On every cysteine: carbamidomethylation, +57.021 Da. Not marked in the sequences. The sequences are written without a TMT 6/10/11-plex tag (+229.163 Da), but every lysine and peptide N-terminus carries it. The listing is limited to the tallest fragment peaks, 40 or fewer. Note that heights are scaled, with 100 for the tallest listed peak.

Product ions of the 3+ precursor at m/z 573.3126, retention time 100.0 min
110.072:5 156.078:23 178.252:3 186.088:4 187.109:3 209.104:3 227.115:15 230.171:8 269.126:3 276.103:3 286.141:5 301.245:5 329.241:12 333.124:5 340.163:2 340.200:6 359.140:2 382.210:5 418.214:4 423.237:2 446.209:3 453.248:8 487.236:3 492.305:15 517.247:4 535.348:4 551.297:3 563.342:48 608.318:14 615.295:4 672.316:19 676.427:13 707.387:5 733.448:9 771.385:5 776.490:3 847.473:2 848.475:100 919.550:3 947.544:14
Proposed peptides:
1. VYALGDVVGGAM(+15.99)LAH, 99%
Modified residues: oxidation on M12; Calculated mass: 1716.9072 Da; Explained intensity: 89%; Cleavages seen: 13 of 14; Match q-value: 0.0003; Organism: Desulfitobacterium hafniense; Stretches of unproven order: G10-A11
Peak assignments: y1 = 156.08 | y2 = 227.12 | y3 = 340.20 | y4 = 487.24 | y6 = 615.30 | y7 = 672.32 | y8 = 771.39 | b1 = 329.24 | b2 = 492.31 | b3 = 563.34 | b4 = 676.43 | b5 = 733.45 | b6 = 848.48 | b7 = 947.54 | y2-H2O = 209.10 | y4-CH4SO = 423.24 | y6-CH4SO = 551.30 | y7-CH4SO = 608.32 | y8-CH4SO = 707.39 | a1 = 301.25 | a3 = 535.35 | a7 = 919.55 | int. GGA = 186.09 | int. GAM(+15.99) = 276.10 | int. LGD = 286.14 | int. GGAM(+15.99) = 333.12 | imm(H) = 110.07 | whole tag = 230.17

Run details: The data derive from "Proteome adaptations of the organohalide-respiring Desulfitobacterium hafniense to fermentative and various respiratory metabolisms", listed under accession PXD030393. The sample analysed here came from Desulfitobacterium hafniense DCB-2. Conditions of this sample: strain: DCB-2; material: cells; extract: OFF-Gel peptide fraction; fraction: 05. Protein cleavage by trypsin. Acquisition: HCD on Orbitrap Fusion Lumos.